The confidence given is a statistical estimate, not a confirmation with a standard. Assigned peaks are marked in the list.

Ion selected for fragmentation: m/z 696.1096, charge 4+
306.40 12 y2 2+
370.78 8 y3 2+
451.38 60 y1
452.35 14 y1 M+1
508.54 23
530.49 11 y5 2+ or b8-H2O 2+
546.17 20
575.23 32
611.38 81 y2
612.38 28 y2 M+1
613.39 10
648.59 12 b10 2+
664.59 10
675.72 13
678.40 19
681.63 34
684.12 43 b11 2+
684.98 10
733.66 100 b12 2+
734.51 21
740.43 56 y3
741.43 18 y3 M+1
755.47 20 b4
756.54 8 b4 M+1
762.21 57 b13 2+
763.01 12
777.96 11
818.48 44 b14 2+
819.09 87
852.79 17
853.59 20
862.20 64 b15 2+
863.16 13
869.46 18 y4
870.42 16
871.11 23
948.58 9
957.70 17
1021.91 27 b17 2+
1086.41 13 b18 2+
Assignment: (tmtpro)-EAHLPPGAM(ox)AAVGLSW(kyn)EEC(cam)K(tmtpro)
Probability: 0.60
Other possibilities: (tmtpro)-EAHLPP(ox)GAMAAVGLSW(kyn)EEC(cam)K(tmtpro) (0.25)
Same sequence; the site is what is uncertain.
Measured neutral mass: 2780.409 Da

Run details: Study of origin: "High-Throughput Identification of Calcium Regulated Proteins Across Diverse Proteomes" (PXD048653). Taxonomy: Homo sapiens. The sample: strain: HEK293T; material: cell lysate, soluble fraction after heating; treatment: thermal gradient 42-62 °C (PISA); fraction: 3. Proteins were digested with trypsin. Acquired on Orbitrap Eclipse with CID. Expect fragment mass errors of up to 0.5 m/z.